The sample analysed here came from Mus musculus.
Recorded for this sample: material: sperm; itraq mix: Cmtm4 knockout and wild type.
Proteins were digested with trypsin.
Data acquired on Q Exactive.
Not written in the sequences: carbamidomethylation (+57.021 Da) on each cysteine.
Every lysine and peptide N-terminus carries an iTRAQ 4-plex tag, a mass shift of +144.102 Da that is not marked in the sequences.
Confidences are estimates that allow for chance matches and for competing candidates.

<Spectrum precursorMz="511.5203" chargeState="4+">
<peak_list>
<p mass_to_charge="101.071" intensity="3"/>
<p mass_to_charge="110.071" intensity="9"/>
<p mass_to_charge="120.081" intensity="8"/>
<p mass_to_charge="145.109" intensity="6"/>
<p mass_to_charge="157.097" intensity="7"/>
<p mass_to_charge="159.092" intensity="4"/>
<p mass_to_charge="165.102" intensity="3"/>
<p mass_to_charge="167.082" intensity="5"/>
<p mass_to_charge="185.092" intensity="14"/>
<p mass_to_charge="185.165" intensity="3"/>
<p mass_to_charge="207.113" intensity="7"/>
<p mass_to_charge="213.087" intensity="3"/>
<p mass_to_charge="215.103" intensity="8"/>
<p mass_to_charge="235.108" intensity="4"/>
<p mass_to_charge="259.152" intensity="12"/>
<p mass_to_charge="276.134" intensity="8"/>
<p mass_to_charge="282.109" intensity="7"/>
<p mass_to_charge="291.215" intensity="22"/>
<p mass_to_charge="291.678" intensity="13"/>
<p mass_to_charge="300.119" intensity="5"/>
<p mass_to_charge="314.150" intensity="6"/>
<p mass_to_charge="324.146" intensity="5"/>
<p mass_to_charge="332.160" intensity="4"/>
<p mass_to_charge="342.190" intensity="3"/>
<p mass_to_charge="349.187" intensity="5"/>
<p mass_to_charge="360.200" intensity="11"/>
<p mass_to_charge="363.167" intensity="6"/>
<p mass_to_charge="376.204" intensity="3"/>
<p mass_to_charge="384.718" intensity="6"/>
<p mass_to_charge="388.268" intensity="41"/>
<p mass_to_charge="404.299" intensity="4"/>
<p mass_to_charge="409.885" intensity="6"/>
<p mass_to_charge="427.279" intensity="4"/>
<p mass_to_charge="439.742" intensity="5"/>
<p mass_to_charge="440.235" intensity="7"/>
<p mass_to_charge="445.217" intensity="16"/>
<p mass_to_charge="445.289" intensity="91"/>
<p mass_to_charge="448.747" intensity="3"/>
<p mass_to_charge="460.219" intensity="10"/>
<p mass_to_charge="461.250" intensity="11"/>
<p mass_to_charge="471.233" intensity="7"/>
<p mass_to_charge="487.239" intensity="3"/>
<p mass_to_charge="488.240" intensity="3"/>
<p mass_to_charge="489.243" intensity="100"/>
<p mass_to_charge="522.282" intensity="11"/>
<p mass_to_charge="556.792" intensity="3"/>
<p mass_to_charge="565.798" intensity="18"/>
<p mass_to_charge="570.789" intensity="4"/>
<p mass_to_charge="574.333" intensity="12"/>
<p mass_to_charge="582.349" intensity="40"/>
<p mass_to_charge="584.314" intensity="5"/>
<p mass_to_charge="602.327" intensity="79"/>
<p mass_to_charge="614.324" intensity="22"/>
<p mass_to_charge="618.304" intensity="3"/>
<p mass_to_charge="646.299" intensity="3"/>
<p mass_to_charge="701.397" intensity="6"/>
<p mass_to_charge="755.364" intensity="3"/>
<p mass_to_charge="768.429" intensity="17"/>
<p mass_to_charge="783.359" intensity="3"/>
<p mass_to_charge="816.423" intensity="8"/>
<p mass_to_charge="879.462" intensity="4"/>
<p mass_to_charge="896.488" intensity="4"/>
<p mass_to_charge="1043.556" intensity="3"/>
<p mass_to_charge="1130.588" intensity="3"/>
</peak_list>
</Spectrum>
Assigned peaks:
mz,ion
101.07,immonium Q
110.07,immonium H
120.08,immonium F
145.11,tag ion
157.10,PS-28 internal
159.09,immonium W
167.08,PS-18 internal
185.09,PS internal
207.11,SF-28 internal
213.09,DP internal
215.10,VD internal
235.11,SF internal
259.15,b1
276.13,FQ internal
282.11,DPS-18 internal
291.22,y1
291.68,y4(2+)
300.12,DPS internal
314.15,PSF-18 internal
324.15,WH internal
332.16,PSF internal
342.19,b2-18
360.20,b2
363.17,SFQ internal
376.20,y5-17(2+)
384.72,y5(2+)
388.27,y2
409.89,y9(3+)
427.28,y3-18
440.24,y6-17(2+)
445.29,y3
448.75,y6(2+)
460.22,PSFQ internal
461.25,a3
471.23,b3-18
489.24,b3
522.28,y7(2+)
556.79,y8-18(2+)
565.80,y8(2+)
574.33,a4
582.35,y4
584.31,b4-18
602.33,b4
614.32,y9(2+)
646.30,PSFQW internal
701.40,b5
768.43,y5
783.36,PSFQWH internal
816.42,b6
879.46,y6-17
896.49,y6
1043.56,y7
1130.59,y8
Peptide call: NTELVDPSFQWHGPK
Estimated probability: 0.99
PTMs: only the fixed ones | Monoisotopic mass: 2042.0465 Da | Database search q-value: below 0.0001 | Taxon: Mus musculus | Observed mass: 2042.052 Da | Stretches of unproven order: none